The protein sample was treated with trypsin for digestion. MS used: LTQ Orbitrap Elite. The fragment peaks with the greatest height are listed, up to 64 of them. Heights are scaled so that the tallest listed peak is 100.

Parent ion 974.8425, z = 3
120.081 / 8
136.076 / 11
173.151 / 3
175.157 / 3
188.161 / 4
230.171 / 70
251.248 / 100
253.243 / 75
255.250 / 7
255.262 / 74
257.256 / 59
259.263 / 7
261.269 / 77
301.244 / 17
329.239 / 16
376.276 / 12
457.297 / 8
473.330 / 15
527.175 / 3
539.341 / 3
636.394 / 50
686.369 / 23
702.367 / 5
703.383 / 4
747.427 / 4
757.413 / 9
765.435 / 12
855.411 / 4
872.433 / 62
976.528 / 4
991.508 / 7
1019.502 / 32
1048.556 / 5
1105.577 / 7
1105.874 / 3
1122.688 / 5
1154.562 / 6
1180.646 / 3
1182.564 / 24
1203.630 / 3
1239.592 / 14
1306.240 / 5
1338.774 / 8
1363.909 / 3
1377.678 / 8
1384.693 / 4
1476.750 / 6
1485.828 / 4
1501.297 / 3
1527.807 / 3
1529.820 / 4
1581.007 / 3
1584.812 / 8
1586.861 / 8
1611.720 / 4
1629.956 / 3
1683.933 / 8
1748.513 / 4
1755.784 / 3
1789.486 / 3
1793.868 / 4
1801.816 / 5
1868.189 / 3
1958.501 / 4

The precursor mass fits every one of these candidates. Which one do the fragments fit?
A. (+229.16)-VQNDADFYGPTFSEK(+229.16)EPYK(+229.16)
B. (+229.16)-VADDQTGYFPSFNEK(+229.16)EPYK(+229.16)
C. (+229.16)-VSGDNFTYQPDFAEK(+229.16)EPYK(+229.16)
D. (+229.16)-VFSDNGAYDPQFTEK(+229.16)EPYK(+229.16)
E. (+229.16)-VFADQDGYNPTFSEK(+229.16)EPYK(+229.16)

The answer is A. Matches among the b and y ions: 16 for A, 6 for B, 7 for C, 6 for D and 11 for E.

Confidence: 99%
Interpreted peaks: 376.276: y1, 539.341: y2, 636.394: y3, 765.435: y4, 1122.688: y5, 1338.774: y7, 1485.828: y8, 1683.933: y10, 329.239: b1, 457.297: b2, 686.369: b4, 757.413: b5, 872.433: b6, 1019.502: b7, 1182.564: b8, 1239.592: b9, 747.427: y4-H2O, 855.411: b6-NH3, 301.244: a1, 991.508: a7, 703.383: int. SEK(+229.16)E, 120.081: imm. F, 136.076: imm. Y, 230.171: tag ion